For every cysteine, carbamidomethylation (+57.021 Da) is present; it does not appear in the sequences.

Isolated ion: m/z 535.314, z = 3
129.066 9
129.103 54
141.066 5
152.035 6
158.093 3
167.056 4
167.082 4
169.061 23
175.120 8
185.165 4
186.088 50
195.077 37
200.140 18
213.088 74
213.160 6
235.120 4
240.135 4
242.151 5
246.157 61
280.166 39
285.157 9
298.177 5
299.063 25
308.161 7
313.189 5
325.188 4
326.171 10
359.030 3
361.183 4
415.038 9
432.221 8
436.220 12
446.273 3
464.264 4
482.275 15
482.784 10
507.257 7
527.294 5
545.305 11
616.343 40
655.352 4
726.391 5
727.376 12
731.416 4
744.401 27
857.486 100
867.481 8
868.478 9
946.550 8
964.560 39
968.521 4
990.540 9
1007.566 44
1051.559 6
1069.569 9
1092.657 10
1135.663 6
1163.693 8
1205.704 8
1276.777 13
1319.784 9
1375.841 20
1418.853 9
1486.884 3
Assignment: unidentified
Measured neutral mass: 1602.920 Da

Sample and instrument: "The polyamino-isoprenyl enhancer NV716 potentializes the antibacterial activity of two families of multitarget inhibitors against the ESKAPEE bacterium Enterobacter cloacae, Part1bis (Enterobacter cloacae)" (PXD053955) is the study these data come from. Sample origin: Enterobacter cloacae. Recorded for this sample: strain: ATCC 23355; material: cell lysate; extract: streptavidin enrichment of click-labelled proteins. The digesting enzyme was trypsin. Instrument = Q Exactive Plus. Note that fragments of known charge are reported as if singly charged.